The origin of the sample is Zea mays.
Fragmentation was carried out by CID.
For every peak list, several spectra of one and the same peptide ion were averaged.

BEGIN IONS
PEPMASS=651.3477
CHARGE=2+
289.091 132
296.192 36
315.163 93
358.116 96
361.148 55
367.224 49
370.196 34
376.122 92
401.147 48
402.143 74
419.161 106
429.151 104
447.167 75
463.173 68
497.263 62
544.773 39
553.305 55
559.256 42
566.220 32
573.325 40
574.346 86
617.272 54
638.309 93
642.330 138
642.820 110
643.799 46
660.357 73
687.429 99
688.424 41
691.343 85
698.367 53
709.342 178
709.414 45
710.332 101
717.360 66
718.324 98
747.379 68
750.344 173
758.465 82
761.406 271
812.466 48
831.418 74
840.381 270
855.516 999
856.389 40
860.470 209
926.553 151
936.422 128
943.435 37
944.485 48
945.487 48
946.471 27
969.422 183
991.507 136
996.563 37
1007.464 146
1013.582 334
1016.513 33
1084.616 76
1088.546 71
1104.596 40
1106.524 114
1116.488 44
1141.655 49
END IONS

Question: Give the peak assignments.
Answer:
* 574.346 = y5+
* 687.429 = y6+ +L
* 758.465 = y7+ +A
* 855.516 = y8+ +P
* 926.553 = y9+ +A
* 1013.582 = y10+ +S
* 1084.616 = y11+ +A
* 1141.655 = y12+ +G
* 289.091 = b3+ +C(+57.02)GA
* 376.122 = b4+ +S
* 856.389 = b9+
* 996.563 = y10-NH3+
* 358.116 = b4-H2O+
* 429.151 = b5-H2O+
* 642.330 = prec-H2O++
* 642.820 = prec-NH3++
* 497.263 = int. PALQS
* 688.424 = y6+ isotope

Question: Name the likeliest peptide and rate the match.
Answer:
1) C(+57.02)GASAPALQSIVK (0.99)